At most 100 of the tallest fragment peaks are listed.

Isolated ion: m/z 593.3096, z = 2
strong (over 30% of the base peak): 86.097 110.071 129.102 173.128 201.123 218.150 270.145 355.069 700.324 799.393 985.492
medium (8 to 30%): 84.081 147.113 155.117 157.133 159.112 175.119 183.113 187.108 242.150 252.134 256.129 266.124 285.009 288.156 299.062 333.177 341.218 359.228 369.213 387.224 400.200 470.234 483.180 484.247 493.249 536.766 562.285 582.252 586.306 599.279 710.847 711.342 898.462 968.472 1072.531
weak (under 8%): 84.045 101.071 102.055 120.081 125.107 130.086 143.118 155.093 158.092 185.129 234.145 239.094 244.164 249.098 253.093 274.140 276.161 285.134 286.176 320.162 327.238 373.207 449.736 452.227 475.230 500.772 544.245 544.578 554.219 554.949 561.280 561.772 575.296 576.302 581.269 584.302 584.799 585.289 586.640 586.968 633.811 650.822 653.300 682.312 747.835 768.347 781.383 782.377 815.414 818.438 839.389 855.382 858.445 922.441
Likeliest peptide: LSSVVTEHDAK
Confidence in the match: near certain, 99%
Mods: none | Elemental formula: C50H84N14O19 | Calculated monoisotopic mass: 1184.6037 Da | Stretches of unproven order: none
Ions assigned: y1+ at 147.11, y2+ at 218.15, y3+ at 333.18, y4+ at 470.23, y5+ at 599.28, y6+ at 700.32, y7+ at 799.39, y7++ at 400.20, y8+ at 898.46, y8++ at 449.74, y9+ at 985.49, y9++ at 493.25, y10+ at 1072.53, y10++ at 536.77, b2+ at 201.12, b3+ at 288.16, b4+ at 387.22, b9+ at 968.47, y1-H2O+ at 129.10, y1-NH3+ at 130.09, y4-H2O+ at 452.23, y5-H2O+ at 581.27, y5-NH3+ at 582.25, y6-H2O+ at 682.31, y7-H2O+ at 781.38, y7-NH3+ at 782.38, y9-H2O++ at 484.25, b2-H2O+ at 183.11, b3-H2O+ at 270.15, b4-H2O+ at 369.21, a2+ at 173.13, a4+ at 359.23, parent-H2O++ at 584.30, parent-NH3++ at 584.80, internal-SV-CO at 159.11, internal-SV at 187.11, internal-HD at 253.09, internal-SSV-H2O at 256.13, internal-SSV at 274.14, internal-SVV at 286.18, internal-SSVV at 373.21, internal-TEHD at 483.18, Imm-E-H2O at 84.05, Imm-K-NH3 at 84.08, Imm-L/I at 86.10, Imm-E at 102.06, Imm-H at 110.07

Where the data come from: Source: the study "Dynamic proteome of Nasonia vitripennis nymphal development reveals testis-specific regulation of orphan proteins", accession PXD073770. Species sampled: Nasonia vitripennis. Enzymatic digestion was performed using trypsin. The mass spectrometer used for acquisition was Q Exactive HF.